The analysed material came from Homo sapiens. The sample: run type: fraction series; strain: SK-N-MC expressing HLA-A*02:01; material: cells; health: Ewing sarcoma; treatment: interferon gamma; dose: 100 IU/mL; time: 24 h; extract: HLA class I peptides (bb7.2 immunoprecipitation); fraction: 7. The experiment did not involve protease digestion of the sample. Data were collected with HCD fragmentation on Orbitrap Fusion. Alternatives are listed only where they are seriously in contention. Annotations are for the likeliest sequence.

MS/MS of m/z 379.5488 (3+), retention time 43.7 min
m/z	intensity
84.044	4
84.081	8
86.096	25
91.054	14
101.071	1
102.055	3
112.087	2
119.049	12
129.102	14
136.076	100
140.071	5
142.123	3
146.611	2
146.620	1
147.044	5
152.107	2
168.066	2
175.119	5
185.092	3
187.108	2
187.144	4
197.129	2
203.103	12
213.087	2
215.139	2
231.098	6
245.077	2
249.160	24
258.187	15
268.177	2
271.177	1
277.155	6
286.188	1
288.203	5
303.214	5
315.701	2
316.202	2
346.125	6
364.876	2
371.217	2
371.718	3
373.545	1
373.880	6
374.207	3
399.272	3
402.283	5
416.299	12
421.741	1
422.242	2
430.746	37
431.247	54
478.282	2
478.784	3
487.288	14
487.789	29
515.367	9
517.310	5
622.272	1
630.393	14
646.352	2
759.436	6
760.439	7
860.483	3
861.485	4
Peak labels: [(288.203, "y2"), (416.299, "y3"), (515.367, "y4"), (258.187, "y4++"), (630.393, "y5"), (315.701, "y5++"), (759.436, "y6"), (860.483, "y7"), (430.746, "y7++"), (487.288, "y8++"), (277.155, "b2"), (622.272, "b5"), (271.177, "y2-NH3"), (399.272, "y3-NH3"), (371.217, "y6-H2O++"), (421.741, "y7-H2O++"), (478.282, "y8-H2O++"), (249.160, "a2"), (373.545, "parent-H2O+++"), (187.144, "int. LT-CO"), (197.129, "int. LT-H2O"), (203.103, "int. TE-CO"), (213.087, "int. TE-H2O"), (215.139, "int. LT"), (231.098, "int. TE"), (245.077, "int. ED"), (346.125, "int. TED"), (84.044, "E-H2O immonium"), (84.081, "K-NH3 immonium"), (86.096, "L/I immonium"), (102.055, "E immonium"), (112.087, "R-NH3 immonium"), (136.076, "Y immonium")]
Best match: YLTEDVKRL
Confidence: almost certain
Modified residues: none
Precursor error: +0.7 ppm
Share of listed intensity explained: 61%
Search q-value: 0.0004
From protein: Nucleoprotein TPR (TPR, P12270)
Location: 140-148
Precursor neutral mass: 1135.625 Da
Stretches of unproven order: R8-L9